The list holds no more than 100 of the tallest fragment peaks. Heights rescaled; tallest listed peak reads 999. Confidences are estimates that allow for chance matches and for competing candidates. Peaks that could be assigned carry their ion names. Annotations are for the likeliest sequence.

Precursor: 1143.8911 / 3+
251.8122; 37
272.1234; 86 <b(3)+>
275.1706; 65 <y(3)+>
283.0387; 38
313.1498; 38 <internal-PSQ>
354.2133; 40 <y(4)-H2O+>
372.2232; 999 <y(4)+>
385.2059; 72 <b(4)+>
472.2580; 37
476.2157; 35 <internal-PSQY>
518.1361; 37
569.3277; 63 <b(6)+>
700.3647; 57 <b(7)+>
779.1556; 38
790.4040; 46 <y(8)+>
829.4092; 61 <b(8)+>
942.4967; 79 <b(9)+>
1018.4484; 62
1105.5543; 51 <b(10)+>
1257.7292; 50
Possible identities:
#1 DVGIIAMELYFPSQYVDQAELEQFDGVPAGK [highly likely]
Chemical formula: C156H233N35O50S
Theoretical neutral mass: 3428.6486 Da
Share of listed intensity explained: 85%
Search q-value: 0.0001
Source protein: Hydroxymethylglutaryl-CoA synthase (HMGCS1, A0A671Y364)
Measured neutral mass: 3428.651 Da
Residues the ladder does not order: D1-G3, I5-A6, F11-Q23, F24-V27, A29-K31

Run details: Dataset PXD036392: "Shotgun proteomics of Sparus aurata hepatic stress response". Origin (species): Sparus aurata. Conditions of this sample: material: liver; trial: net handling; time: 45 days. Protease for the digest: trypsin. Which instrument? Q Exactive.